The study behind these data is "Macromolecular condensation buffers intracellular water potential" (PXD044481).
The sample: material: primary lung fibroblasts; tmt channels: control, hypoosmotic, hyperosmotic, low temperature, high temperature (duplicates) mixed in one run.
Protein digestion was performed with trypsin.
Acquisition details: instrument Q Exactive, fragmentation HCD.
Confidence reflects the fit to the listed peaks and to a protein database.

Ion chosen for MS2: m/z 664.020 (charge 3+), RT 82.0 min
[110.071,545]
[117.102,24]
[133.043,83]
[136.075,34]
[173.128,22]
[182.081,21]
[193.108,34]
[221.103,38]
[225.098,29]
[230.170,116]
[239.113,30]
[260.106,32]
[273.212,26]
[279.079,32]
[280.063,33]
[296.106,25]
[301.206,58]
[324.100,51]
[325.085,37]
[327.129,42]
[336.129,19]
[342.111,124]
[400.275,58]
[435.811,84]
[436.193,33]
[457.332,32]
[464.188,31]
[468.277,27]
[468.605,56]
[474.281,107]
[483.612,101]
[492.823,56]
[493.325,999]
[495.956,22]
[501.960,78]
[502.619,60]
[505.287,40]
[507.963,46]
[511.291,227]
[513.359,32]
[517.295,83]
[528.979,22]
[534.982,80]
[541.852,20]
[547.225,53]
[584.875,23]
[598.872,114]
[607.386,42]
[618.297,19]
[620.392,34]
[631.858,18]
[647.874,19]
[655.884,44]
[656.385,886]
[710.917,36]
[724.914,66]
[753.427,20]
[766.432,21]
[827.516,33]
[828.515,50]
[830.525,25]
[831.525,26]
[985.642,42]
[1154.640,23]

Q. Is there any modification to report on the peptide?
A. Yes, as follows: a TMT 6/10/11-plex tag on the N-terminus, a TMT 6/10/11-plex tag on K4 and carbamidomethylation on C12.

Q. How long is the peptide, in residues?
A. Peptide length = 13 residues.

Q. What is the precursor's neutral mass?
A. 1989.038 Da, from (m/z − 1.00728) × 3.

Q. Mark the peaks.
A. 182.081 -> y1; 342.111 -> y2; 301.206 -> b1; 400.275 -> b2; 513.359 -> b3; 435.811 -> b4^2; 985.642 -> b5; 493.325 -> b5^2; 541.852 -> b6^2; 598.872 -> b7^2; 656.385 -> b8^2; 724.914 -> b9^2; 324.100 -> y2-H2O; 647.874 -> b8-NH3^2; 766.432 -> b10-H2O^2; 273.212 -> a1; 221.103 -> internal-HT-H2O; 239.113 -> internal-HT; 260.106 -> internal-VC[Carbamidomethyl]; 327.129 -> internal-DPN; 464.188 -> internal-PNDH; 110.071 -> H immonium; 133.043 -> C(cam) immonium; 136.075 -> Y immonium; 230.170 -> intact tag

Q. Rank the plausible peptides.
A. [TMT6plex]-AVLK[TMT6plex]DPNDHTVC[Carbamidomethyl]Y, 99%

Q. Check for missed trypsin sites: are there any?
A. Cleavage was missed after K4, for a total of 1.

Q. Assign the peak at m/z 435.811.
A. For m/z 435.811, the assignment is b4^2: the first 4 residues (AVLK), charge 2+.

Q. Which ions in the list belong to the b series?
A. b1, b2, b3, b4, b5, b6, b7, b8 and b9.

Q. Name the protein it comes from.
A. NADH-cytochrome b5 reductase 3 (Cyb5r3, Q9DCN2), residues 193 to 205.